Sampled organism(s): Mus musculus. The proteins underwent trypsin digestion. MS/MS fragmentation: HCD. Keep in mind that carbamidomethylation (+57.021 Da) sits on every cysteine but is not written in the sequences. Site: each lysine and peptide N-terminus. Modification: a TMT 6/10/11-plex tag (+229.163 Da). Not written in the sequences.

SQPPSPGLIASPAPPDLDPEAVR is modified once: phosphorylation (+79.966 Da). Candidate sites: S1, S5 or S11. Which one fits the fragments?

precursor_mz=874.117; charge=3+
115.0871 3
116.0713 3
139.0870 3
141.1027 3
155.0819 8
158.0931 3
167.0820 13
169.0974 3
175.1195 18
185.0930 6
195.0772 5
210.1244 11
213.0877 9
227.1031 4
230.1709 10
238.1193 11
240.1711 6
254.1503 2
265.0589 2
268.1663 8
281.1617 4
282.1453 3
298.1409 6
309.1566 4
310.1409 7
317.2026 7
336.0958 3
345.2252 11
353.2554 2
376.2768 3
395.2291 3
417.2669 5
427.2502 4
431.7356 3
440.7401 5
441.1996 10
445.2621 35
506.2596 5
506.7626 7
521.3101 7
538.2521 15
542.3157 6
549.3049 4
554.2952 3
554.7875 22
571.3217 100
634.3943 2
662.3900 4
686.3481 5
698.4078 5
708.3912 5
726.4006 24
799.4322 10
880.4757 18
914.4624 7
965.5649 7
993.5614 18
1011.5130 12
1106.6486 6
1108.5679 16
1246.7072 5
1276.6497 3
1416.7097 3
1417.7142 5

With the modification on S11 there is a fit to b5 at 726.4006, b7 at 880.4757 and b8 at 993.5614; with it on S5 there is not. S11, not S1, is consistent with b2 at 445.2621, b5 at 726.4006 and b8 at 993.5614. The site of modification is S11; the peptide is SQPPSPGLIAS(ph)PAPPDLDPEAVR.

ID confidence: 99%
Assigned peaks: 141.1027 = int. PA-CO | 155.0819 = int. PG | 158.0931 = y1-NH3 | 167.0820 = int. PS-H2O | 169.0974 = int. PA | 175.1195 = y1 | 185.0930 = int. PS | 213.0877 = int. PD | 227.1031 = int. PE | 230.1709 = whole tag | 265.0589 = int. S(ph)P | 268.1663 = int. PGL | 282.1453 = int. PPS | 298.1409 = int. PEA | 310.1409 = int. PPD | 317.2026 = b1 | 336.0958 = int. AS(ph)P | 345.2252 = y3 | 417.2669 = a2 | 427.2502 = b2-H2O | 441.1996 = int. PDLD | 445.2621 = b2 | 506.2596 = y9++ | 538.2521 = int. PPDLD | 542.3157 = b3 | 549.3049 = int. PPSPGL | 554.2952 = y5-NH3 | 554.7875 = y10++ | 571.3217 = y5 | 686.3481 = y6 | 698.4078 = a5 | 708.3912 = b5-H2O | 726.4006 = b5 | 799.4322 = y7 | 880.4757 = b7 | 914.4624 = y8 | 965.5649 = a8 | 993.5614 = b8 | 1011.5130 = y9 | 1106.6486 = b9 | 1108.5679 = y10 | 1246.7072 = b11-H3PO4 | 1276.6497 = y12 | 1416.7097 = y14-H3PO4 | 1417.7142 = y14-H3PO4 M+1